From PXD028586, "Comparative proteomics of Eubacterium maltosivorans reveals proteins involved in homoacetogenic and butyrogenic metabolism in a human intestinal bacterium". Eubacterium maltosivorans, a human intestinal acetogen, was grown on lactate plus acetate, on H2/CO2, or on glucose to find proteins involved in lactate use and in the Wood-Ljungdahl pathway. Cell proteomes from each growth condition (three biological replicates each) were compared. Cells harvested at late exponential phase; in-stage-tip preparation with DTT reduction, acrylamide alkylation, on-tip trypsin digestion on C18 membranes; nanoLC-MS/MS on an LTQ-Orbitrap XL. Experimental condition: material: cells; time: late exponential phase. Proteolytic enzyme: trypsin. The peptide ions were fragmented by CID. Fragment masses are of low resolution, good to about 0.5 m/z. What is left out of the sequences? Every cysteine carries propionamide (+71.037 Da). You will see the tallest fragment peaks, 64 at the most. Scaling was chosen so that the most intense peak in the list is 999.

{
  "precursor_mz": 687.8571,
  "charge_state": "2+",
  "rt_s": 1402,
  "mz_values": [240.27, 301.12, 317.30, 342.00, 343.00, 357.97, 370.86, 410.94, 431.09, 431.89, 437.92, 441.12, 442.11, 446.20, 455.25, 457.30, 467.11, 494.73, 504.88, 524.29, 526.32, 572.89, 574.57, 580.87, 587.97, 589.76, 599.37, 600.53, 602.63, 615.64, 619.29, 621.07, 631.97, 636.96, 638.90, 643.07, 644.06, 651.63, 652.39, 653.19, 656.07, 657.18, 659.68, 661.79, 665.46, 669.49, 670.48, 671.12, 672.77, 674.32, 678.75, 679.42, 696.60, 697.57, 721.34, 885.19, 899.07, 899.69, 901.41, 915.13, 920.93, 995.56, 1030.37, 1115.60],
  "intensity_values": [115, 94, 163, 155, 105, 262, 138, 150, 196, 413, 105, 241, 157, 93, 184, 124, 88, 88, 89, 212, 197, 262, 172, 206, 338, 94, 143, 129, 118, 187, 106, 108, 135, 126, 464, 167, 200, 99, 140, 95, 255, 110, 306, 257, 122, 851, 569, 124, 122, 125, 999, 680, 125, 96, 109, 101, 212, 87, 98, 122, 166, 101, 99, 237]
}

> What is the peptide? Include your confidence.
LTEAEDKAAEGIK - 98%

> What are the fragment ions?
y3 at 317.30, y4 at 446.20, b5-H2O at 526.32, y11++ at 580.87, prec-H2O++ at 678.75, b11 at 1115.60

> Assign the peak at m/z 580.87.
m/z 580.87 is identified as y11++, representing the last 11 residues (EAEDKAAEGIK), charge 2+.

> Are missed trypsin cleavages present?
Total missed: 1 (after K7).

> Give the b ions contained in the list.
b11.